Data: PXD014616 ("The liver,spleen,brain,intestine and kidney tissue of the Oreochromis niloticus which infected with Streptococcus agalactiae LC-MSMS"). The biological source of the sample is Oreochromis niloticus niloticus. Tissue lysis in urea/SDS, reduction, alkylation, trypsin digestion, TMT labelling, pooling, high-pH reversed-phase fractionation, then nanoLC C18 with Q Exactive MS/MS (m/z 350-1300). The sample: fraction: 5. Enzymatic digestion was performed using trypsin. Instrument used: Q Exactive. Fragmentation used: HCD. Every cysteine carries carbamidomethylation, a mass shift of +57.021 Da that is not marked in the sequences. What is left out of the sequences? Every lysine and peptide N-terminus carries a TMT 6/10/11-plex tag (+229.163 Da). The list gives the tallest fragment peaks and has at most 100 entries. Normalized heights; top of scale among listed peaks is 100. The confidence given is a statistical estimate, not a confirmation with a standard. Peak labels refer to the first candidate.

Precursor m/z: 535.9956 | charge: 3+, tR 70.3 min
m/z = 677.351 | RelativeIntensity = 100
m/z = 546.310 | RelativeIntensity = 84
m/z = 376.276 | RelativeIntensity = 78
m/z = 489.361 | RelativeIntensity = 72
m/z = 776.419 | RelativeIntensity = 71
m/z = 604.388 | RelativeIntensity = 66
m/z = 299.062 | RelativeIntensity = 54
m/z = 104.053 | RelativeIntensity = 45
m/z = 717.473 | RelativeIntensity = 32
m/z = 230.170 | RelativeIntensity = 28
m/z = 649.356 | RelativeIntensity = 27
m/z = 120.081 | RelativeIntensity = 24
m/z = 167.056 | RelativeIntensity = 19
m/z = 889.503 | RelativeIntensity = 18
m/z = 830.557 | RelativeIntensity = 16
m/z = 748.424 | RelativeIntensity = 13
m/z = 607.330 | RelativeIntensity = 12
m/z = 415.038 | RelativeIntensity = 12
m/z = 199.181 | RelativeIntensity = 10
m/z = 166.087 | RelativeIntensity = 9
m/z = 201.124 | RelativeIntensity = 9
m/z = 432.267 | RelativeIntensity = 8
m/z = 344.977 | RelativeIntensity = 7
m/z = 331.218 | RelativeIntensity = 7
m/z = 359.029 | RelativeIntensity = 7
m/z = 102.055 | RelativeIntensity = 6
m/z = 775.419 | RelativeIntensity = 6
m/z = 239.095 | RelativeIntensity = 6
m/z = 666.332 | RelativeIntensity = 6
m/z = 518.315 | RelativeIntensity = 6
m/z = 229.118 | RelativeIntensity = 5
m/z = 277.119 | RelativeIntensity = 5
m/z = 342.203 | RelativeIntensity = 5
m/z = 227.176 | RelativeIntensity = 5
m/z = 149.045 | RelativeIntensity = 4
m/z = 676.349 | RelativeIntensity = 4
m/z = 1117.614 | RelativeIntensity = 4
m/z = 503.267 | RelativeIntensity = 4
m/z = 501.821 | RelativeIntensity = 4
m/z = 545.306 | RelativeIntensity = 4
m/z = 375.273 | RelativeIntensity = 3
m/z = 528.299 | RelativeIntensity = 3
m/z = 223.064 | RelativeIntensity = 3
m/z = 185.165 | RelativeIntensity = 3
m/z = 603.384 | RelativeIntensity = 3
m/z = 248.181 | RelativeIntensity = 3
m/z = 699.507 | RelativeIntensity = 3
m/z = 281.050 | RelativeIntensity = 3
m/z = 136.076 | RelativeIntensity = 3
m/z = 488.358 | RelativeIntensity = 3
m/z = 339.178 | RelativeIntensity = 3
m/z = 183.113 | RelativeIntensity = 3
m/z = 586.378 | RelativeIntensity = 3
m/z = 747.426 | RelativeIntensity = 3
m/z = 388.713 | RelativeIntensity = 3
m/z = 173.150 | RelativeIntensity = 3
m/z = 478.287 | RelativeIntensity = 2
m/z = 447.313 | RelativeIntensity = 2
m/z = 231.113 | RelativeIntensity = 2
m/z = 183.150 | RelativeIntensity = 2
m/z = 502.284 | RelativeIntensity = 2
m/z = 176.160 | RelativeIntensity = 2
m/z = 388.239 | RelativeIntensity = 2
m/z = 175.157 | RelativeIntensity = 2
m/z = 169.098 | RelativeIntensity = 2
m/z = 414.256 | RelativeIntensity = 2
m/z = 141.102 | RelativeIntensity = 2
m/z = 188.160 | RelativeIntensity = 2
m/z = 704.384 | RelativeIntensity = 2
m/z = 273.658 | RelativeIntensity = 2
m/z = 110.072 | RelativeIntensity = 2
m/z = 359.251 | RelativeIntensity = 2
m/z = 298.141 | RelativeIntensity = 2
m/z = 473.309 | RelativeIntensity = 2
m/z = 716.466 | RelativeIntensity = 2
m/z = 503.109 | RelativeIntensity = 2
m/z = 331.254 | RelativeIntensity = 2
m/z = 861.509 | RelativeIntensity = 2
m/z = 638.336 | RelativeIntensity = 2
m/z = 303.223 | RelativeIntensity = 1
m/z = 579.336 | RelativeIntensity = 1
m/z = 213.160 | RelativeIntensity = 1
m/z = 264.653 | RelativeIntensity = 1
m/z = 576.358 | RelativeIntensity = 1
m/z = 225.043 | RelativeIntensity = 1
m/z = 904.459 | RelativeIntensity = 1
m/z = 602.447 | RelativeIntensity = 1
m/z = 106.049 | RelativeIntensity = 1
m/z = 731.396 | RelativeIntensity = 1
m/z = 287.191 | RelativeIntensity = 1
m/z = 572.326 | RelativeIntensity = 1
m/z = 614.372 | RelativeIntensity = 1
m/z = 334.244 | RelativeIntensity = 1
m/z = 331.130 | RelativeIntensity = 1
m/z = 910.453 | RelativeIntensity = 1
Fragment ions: 376.28 is y1+ +K, 489.36 is y2+ +I, 604.39 is y3+ +D, 717.47 is y4+ +L, 830.56 is y5+ +I, 331.22 is b1+ +T, 432.27 is b2+ +T, 546.31 is b3+ +N, 677.35 is b4+ +M, 776.42 is b5+ +V, 889.50 is b6+ +I, 1117.61 is b8+ +LD, 359.25 is y1-NH3+, 586.38 is y3-H2O+, 414.26 is b2-H2O+, 528.30 is b3-H2O+, 303.22 is a1+, 518.32 is a3+, 649.36 is a4+, 748.42 is a5+, 861.51 is a6+, 185.17 is internal-VI-CO, 199.18 is internal-IL-CO, 201.12 is internal-LD-CO, 213.16 is internal-VI, 227.18 is internal-IL, 229.12 is internal-LD, 342.20 is internal-ILD, 104.05 is M immonium, 230.17 is cleaved tag
Likeliest peptide: TTNMVILDIK 0.99
PTMs: only the fixed ones | Formula: C66[13C]8H130N14[15N]2O20S | Bond coverage: 9 of 9 | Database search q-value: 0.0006 | Precursor neutral mass: 1604.965 Da | Order not shown by the fragments: none